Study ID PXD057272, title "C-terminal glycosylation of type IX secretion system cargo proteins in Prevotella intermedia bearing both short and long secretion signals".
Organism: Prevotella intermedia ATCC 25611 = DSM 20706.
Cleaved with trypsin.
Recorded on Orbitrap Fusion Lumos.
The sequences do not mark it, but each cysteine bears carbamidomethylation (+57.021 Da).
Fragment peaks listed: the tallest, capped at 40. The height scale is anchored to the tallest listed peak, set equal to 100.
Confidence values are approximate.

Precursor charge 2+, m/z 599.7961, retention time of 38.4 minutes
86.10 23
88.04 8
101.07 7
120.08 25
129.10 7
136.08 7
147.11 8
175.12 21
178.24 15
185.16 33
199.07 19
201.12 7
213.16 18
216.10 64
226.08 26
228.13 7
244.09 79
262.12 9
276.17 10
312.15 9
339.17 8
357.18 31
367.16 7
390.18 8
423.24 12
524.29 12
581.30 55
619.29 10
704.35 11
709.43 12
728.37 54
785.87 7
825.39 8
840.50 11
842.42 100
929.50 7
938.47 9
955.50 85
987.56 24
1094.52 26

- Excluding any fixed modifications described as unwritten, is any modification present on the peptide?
  No modification to report.

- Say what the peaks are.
  - y1, 175.12
- y2, 276.17
- y3, 423.24
- y4, 524.29
- y5, 581.30
- y6, 728.37
- y7, 842.42
- y8, 955.50
- b2, 244.09
- b3, 357.18
- y7-NH3, 825.39
- y8-NH3, 938.47
- b2-H2O, 226.08
- b3-H2O, 339.17
- a2, 216.10
- internal LN, 228.13
- internal NF, 262.12
- imm(L/I), 86.10
- imm(F), 120.08

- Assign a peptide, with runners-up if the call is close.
  NELNFGTFTR (confidence 99%)

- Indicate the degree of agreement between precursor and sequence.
  The calculated value is m/z 599.7962, and the resulting error is -0.2 ppm.

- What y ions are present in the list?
  y1, y2, y3, y4, y5, y6, y7 and y8.

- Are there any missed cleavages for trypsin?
  No site was missed.

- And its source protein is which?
  Putative auto-transporter adhesin head GIN domain-containing protein (CLI71_04185, A0A2A6EGV5), residues 100 to 109 (shared; other genes: 1).